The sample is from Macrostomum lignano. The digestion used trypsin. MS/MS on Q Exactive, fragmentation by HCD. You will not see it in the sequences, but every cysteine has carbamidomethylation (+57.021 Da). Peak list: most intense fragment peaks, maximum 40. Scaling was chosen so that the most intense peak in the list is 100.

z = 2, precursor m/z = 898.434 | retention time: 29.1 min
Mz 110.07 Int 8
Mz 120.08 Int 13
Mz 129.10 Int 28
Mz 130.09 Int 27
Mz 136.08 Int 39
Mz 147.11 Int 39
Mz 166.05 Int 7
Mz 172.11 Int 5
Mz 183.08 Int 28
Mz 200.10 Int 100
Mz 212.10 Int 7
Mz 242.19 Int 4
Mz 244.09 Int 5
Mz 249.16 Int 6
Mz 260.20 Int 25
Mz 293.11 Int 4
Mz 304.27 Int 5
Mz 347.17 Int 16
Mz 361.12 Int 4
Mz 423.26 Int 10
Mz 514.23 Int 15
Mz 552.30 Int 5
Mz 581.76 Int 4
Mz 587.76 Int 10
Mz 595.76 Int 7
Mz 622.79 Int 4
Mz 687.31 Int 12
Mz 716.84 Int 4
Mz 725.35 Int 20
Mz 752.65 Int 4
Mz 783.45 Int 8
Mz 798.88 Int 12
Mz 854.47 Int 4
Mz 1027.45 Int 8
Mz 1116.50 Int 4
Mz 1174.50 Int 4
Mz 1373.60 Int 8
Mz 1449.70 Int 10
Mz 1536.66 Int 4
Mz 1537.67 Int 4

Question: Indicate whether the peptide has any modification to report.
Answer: No.

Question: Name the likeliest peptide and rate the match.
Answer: AQFPNASRDEQEYIK (near certain, 99%)

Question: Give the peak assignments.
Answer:
immonium F 120.08
y1-H2O 129.10
y1-NH3 130.09
immonium Y 136.08
y1 147.11
a2 172.11
b2-NH3 183.08
b2 200.10
internal PN 212.10
y2-H2O 242.19
y2 260.20
internal EY 293.11
b3 347.17
y3 423.26
y4 552.30
b11++ 622.79
b12++ 687.31
y12-NH3++ 716.84
y12++ 725.35
y13++ 798.88
b10 1116.50
b12 1373.60
y12 1449.70
b13 1536.66
b13 M+1 1537.67

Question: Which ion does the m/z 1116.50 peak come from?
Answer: Peak at m/z 1116.50, assigned b10: the first 10 residues (AQFPNASRDE), charge 1+.

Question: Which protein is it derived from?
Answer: Translation elongation factor EF1B beta/delta subunit guanine nucleotide exchange domain-containing protein (BOX15_Mlig005313g2, A0A267GLP4), residues 28 to 42 (other genes whose proteins hold it: 2).

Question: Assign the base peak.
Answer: m/z 200.10 is labelled b2, which refers to the first 2 residues (AQ), charge 1+.